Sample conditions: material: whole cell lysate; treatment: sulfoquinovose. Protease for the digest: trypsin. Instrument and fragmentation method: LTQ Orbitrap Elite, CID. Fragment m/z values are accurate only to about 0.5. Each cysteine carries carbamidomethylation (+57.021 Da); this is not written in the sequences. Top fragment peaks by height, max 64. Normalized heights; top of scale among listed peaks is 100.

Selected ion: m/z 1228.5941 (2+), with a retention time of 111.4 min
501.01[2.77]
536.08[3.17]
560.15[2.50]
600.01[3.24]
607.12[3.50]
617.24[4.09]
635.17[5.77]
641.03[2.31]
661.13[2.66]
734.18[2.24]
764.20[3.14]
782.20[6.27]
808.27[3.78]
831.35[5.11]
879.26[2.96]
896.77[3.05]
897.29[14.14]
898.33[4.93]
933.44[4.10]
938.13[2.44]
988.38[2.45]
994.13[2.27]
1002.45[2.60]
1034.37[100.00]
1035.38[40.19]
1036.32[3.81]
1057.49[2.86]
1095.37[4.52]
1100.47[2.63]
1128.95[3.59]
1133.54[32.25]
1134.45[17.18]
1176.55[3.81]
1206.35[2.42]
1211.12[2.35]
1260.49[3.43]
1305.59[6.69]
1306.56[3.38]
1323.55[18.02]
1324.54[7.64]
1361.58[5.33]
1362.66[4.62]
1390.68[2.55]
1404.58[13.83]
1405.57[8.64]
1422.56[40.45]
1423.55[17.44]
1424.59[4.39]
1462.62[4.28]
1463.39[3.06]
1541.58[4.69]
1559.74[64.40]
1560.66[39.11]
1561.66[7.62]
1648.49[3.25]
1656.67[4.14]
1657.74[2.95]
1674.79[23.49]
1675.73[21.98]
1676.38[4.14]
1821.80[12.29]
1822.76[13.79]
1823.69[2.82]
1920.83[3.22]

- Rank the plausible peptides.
  1. SLGYDVFDPTEVVPEFTADAVGK (99%)

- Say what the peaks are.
  b5 (536.08), y6 (560.15), a6 (607.12), b6-H2O (617.24), b6 (635.17), y7 (661.13), b7-H2O (764.20), b7 (782.20), y8 (808.27), b8-H2O (879.26), b8 (897.29), b8 isotope (898.33), y10 (1034.37), y10 isotope (1035.38), b10 (1095.37), y11 (1133.54), y11 isotope (1134.45), b11-H2O (1206.35), b12-H2O (1305.59), b12-H2O isotope (1306.56), b12 (1323.55), b12 isotope (1324.54), y13 (1361.58), y13 isotope (1362.66), b13-H2O (1404.58), b13-H2O isotope (1405.57), b13 (1422.56), b13 isotope (1423.55), y14 (1462.62), y15 (1559.74), y15 isotope (1560.66), y16-H2O (1656.67), y16 (1674.79), y16 isotope (1675.73), y17 (1821.80), y17 isotope (1822.76), y18 (1920.83)

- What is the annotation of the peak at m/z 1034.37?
  The ion y10 gives the peak at m/z 1034.37; it corresponds to the last 10 residues (PEFTADAVGK), charge 1+.